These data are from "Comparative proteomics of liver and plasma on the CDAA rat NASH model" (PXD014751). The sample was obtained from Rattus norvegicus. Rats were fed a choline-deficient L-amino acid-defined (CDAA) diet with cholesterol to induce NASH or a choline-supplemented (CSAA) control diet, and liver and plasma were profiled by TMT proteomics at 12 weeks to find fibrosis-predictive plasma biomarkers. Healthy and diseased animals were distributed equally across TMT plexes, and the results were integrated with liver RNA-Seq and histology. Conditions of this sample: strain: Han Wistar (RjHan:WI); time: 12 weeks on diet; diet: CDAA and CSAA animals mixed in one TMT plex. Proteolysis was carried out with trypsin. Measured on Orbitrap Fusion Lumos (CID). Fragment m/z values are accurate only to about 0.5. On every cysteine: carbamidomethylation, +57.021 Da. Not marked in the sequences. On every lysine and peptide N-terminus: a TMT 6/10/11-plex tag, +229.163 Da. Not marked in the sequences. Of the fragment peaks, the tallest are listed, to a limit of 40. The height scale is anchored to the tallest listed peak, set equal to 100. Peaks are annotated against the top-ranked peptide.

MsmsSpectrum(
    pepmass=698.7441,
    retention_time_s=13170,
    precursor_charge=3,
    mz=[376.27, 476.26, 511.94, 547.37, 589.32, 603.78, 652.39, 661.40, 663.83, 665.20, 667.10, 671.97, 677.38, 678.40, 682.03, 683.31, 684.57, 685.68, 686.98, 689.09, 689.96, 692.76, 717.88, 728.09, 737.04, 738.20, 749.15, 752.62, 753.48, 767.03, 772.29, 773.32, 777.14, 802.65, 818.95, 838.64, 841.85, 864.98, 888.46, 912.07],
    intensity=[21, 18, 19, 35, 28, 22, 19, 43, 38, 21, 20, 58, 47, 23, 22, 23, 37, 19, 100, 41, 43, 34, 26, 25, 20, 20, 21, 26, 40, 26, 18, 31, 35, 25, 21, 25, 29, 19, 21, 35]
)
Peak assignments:
- y5, 589.32
- y7, 773.32
- y8, 888.46
- b7++, 476.26
- b8++, 511.94
- b9++, 547.37
- b10++, 603.78
- b11++, 661.40
- b13++, 753.48
- b16++, 912.07
- b11-H2O++, 652.39
- b12++ or y14-H2O++, 717.88
- precursor-H2O+++, 692.76
Proposed peptide: SVIIHTAAALDIAGFLPR 0.85
PTMs: only the fixed ones
Theoretical neutral mass: 2093.2200 Da
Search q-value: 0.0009
Organism: Rattus norvegicus
Termini: one end was not made by the enzyme
Residues whose order the peaks leave open: S1-A7, I12-A13, G14-L16, P17-R18